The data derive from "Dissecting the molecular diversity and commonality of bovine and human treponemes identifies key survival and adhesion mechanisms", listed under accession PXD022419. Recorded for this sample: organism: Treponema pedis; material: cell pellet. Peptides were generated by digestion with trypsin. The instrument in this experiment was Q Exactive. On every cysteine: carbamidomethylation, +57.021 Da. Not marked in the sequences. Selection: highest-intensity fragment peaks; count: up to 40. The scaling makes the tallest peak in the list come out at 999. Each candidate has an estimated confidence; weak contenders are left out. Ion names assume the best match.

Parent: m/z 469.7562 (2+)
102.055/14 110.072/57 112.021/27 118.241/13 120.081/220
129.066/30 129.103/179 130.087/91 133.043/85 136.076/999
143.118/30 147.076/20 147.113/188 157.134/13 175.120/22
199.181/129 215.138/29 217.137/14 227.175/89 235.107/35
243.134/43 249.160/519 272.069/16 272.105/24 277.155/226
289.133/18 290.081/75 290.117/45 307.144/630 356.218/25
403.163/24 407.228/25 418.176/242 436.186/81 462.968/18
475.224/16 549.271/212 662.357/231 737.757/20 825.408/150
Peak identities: 147.113 = y1 +K, 307.144 = y2 +C, 227.175 = b2 +LL, 356.218 = b3 +E, 129.103 = y1-H2O, 130.087 = y1-NH3, 289.133 = y2-H2O, 290.117 = y2-NH3, 199.181 = a2, 215.138 = internal-LE-CO, 243.134 = internal-LE, 249.160 = internal-YL-CO, 277.155 = internal-YL, 102.055 = immonium E, 133.043 = immonium C(cam), 136.076 = immonium Y
Peptide: LLEYLCK (80%); else LIEYLCK (10%)
The I/L forms fit the peaks equally well.